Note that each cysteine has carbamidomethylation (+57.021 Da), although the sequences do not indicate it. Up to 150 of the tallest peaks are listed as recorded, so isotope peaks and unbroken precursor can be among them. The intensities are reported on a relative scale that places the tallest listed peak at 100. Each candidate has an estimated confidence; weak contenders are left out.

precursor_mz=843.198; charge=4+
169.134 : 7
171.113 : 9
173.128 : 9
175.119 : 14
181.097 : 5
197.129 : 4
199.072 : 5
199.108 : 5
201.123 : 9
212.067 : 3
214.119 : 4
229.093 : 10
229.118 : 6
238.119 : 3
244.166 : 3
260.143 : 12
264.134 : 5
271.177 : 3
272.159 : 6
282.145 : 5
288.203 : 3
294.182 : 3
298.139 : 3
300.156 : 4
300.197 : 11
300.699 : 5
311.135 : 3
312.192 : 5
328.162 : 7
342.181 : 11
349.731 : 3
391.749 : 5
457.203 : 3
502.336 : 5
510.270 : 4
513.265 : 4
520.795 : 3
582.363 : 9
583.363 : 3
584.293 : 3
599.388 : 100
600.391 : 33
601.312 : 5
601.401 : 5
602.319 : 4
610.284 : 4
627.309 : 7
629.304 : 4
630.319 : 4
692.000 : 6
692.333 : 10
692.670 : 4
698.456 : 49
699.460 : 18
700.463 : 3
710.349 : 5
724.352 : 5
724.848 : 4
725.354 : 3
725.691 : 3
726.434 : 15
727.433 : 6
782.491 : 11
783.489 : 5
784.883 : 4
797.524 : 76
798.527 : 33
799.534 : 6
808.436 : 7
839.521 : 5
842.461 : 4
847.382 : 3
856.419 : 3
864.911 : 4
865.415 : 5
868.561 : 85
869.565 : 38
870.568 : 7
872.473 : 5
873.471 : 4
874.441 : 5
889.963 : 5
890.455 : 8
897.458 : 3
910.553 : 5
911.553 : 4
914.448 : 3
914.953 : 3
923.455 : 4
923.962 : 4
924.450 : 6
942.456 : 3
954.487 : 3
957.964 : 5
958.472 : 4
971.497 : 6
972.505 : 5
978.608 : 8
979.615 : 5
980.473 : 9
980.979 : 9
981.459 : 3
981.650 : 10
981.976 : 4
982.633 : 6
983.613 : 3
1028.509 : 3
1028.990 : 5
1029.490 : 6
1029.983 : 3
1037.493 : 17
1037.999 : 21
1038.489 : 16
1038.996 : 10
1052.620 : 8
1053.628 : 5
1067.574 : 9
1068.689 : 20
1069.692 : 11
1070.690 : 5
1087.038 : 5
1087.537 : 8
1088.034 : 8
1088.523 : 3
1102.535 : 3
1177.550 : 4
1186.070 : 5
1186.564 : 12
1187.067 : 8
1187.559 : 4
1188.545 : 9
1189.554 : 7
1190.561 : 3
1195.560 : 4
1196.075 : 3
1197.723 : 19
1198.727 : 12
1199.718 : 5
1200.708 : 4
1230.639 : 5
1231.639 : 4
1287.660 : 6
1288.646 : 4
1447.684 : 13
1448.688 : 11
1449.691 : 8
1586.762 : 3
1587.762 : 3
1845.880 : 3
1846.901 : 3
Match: MKPPFPAGAGLYGCPTTVNNVESIAVVPTILR (99%)
Modifications: only the fixed ones; Chemical formula: C152H245N39O43S2; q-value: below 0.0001; Source protein: NADH-quinone oxidoreductase subunit F (nuoF, Q5LPS2); Protein positions: 192-223; Order not shown by the fragments: M1-K2, P3-F5, P6-A9, P15-V18, T29-I30
Matched peaks:
169.134	int(VP-CO)
171.113	int(GL)
173.128	int(TV-CO)
175.119	y1
181.097	int(PT-H2O)
197.129	int(VP)
199.108	int(PT)
201.123	int(TV)
214.119	int(VN)
229.093	int(NN)
229.118	int(VE)
260.143	b2
271.177	y2-NH3
272.159	int(SIA)
282.145	int(PTT-H2O)
288.203	y2
294.182	int(PTI-H2O)
300.156	int(PTT)
300.197	y5²⁺
300.699	y5²⁺ 13C
312.192	int(PTI)
328.162	int(VNN)
342.181	int(PPF)
349.731	y6²⁺
457.203	int(NNVE)
502.336	y4
510.270	int(PPFPA)
513.265	int(PTTVN)
582.363	y5-NH3
583.363	y5-NH3 13C
584.293	b5-NH3
599.388	y5
600.391	y5 13C
601.312	b5
602.319	b5 13C
627.309	int(PTTVNN)
698.456	y6
699.460	y6 13C
700.463	y6 13C2
724.352	b14²⁺
724.848	b14²⁺ 13C
725.354	b14²⁺ 13C2
797.524	y7
798.527	y7 13C
799.534	y7 13C2
864.911	b17-H2O²⁺
865.415	b17-H2O²⁺ 13C
868.561	y8
869.565	y8 13C
870.568	y8 13C2
897.458	b9
914.448	b18-H2O²⁺
914.953	b18-H2O²⁺ 13C
923.455	b18²⁺
923.962	b18²⁺ 13C
954.487	b10
980.473	b19²⁺
980.979	b19²⁺ 13C
981.650	y9
1028.509	b20-H2O²⁺
1028.990	b20-NH3²⁺
1029.490	b20-NH3²⁺ 13C
1029.983	b20-NH3²⁺ 13C2
1037.493	b20²⁺
1037.999	b20²⁺ 13C
1067.574	b11
1068.689	y10
1069.692	y10 13C
1070.690	y10 13C2
1087.038	b21²⁺
1087.537	b21²⁺ 13C
1088.034	b21²⁺ 13C2
1186.070	b23-H2O²⁺
1186.564	b23-NH3²⁺
1187.067	b23-NH3²⁺ 13C
1187.559	b23-NH3²⁺ 13C2
1197.723	y11
1198.727	y11 13C
1230.639	b12
1231.639	b12 13C
1287.660	b13
1447.684	b14
1448.688	b14 13C
1449.691	b14 13C2
1845.880	b18

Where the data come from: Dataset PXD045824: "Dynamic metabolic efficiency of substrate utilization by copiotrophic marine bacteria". Species listed for the study: Alteromonas macleodii and Ruegeria pomeroyi DSS-3. Sample conditions: strain: DSS-3; material: cells; medium: acetate. The digesting enzyme was trypsin. Instrument | Orbitrap Fusion.